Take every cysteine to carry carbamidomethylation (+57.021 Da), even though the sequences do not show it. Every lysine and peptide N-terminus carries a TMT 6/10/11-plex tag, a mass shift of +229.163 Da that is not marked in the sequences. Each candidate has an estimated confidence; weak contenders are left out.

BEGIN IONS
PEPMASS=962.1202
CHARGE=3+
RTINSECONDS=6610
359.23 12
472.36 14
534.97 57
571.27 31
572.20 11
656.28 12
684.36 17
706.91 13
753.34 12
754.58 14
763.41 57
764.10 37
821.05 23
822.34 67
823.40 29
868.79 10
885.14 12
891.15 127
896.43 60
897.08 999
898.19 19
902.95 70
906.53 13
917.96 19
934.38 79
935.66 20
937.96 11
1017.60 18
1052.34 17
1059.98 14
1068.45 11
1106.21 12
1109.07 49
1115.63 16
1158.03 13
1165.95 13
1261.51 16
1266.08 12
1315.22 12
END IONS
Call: ELVLS(ph)S(ph)PEDLTQDFEEMKR (very high, 99%)
Mods: phosphorylation on S5 and phosphorylation on S6 | Calculated mass: 2883.3420 Da | Cleavages seen: 5 of 18 | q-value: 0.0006 | Protein's organism: Homo sapiens | Residues the ladder does not order: E1-V3, L4-S6, P7-E8, L10-D13, F14-R19
Fragment assignments:
534.97  y6++
763.41  y10++
821.05  y11++
934.38  y13++
571.27  b3
572.20  b3 M+1

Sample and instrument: In terms of species, the sample is from Homo sapiens. The sample: strain: HEK293T; material: cells; extract: phosphopeptide enrichment (Fe-NTA); fraction: 4. The protease used was trypsin. Instrument and fragmentation method: Orbitrap Fusion Lumos, CID. Fragment tolerance: 0.5 m/z.